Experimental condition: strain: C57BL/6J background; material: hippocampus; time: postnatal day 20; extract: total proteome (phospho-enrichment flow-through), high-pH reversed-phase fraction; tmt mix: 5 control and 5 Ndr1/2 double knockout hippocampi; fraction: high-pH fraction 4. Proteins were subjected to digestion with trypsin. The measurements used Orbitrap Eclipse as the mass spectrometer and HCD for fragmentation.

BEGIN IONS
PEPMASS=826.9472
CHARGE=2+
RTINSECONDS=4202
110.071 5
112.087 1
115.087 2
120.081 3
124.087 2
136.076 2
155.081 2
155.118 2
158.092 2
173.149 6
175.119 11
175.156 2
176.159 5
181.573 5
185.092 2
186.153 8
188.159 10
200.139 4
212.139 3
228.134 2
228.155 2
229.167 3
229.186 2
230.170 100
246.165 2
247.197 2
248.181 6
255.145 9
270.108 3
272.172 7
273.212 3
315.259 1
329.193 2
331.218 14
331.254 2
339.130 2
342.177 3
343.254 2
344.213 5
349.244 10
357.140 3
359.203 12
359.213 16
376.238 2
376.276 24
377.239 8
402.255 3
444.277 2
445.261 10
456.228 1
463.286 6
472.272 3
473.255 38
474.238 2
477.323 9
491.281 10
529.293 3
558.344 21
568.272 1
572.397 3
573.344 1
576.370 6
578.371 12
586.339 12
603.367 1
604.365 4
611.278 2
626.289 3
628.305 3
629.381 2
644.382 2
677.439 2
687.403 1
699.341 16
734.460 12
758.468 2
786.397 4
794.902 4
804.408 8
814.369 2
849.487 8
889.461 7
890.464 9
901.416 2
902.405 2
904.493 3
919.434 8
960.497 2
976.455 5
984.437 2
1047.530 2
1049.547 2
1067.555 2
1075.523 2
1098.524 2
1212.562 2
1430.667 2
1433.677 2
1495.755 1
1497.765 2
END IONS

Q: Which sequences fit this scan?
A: (tmt)-ENIW(diox)DGVTTK(tmt) (strong, 90%)

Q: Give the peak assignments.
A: whole tag (230.170) | a1 (331.218) | b1 (359.213) | y1 (376.276) | a2 (445.261) | b2-17 (456.228) | b2 (473.255) | y2 (477.323) | a3 (558.344) | y3 (578.371) | b3 (586.339) | y4 (677.439) | y5 (734.460) | b4-18 (786.397) | b4 (804.408) | y6 (849.487) | b5-17 (902.405) | b5 (919.434) | b6 (976.455) | a7 (1047.530) | y7-18 (1049.547) | y7 (1067.555) | b7 (1075.523)